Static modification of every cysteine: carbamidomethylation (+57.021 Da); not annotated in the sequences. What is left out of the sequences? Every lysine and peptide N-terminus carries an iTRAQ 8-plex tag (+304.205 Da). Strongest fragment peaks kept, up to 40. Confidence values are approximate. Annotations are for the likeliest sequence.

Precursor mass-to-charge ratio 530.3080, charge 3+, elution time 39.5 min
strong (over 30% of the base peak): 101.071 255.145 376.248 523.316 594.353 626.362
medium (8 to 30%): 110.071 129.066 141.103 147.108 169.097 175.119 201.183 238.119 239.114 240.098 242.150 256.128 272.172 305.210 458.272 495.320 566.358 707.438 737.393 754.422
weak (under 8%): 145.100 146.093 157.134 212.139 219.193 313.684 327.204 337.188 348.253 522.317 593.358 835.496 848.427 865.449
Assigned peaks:
175.119,y1
272.172,y2
458.272,y4
626.362,y6
313.684,y6^2
754.422,y7
376.248,b1
523.316,b2
594.353,b3
707.438,b4
835.496,b5
255.145,y2-NH3
737.393,y7-NH3
865.449,y8-NH3
348.253,a1
495.320,a2
566.358,a3
141.103,internal PA-CO
169.097,internal PA
238.119,internal PAS-H2O
242.150,internal LQ
256.128,internal PAS
101.071,imm(Q)
305.210,cleaved tag
Best candidate: AFALQQPASVPR
Estimated confidence: 99%
Mods: only the fixed ones
Error: -1.1 ppm
Explained intensity: 85%
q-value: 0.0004
Precursor neutral mass: 1587.902 Da

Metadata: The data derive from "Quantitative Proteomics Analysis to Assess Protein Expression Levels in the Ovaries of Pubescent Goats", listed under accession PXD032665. Organism(s): Capra hircus. Conditions of this sample: strain: Anhui white goat; material: ovary; itraq mix: prepubertal and pubertal ovaries. The proteins underwent trypsin digestion. Measurements were performed with Q Exactive HF as the instrument.